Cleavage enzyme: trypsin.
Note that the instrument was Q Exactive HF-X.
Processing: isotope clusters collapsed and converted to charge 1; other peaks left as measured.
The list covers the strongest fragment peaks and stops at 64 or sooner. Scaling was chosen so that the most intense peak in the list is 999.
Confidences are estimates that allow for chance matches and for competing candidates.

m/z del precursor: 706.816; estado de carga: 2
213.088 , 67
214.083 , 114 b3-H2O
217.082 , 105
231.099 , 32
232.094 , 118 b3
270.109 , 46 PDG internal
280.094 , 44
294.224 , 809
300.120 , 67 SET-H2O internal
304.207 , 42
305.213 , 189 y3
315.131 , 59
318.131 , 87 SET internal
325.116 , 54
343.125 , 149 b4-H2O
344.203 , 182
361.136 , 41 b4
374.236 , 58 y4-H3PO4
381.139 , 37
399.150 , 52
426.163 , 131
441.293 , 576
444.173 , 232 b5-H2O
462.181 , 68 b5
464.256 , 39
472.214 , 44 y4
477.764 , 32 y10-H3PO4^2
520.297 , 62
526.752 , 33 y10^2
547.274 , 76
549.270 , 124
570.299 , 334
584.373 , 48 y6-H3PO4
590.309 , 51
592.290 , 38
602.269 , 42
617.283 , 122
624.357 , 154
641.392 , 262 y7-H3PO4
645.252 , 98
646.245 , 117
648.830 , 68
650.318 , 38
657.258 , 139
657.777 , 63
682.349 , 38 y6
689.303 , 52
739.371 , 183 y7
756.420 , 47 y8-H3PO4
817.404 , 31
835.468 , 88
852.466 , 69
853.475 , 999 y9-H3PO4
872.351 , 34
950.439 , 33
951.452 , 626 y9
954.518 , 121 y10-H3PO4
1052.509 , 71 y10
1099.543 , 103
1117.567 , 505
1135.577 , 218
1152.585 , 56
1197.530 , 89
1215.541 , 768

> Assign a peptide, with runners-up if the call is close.
SGSETPDGPLS[+79.9663]PGK[+4.0251] (prob. 99%)

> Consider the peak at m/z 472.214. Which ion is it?
It is y4 at m/z 472.214: the last 4 residues (SPGK), charge 1+.

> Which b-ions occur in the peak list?
b3, b4 and b5.

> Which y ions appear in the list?
y3, y4, y6, y7, y9 and y10.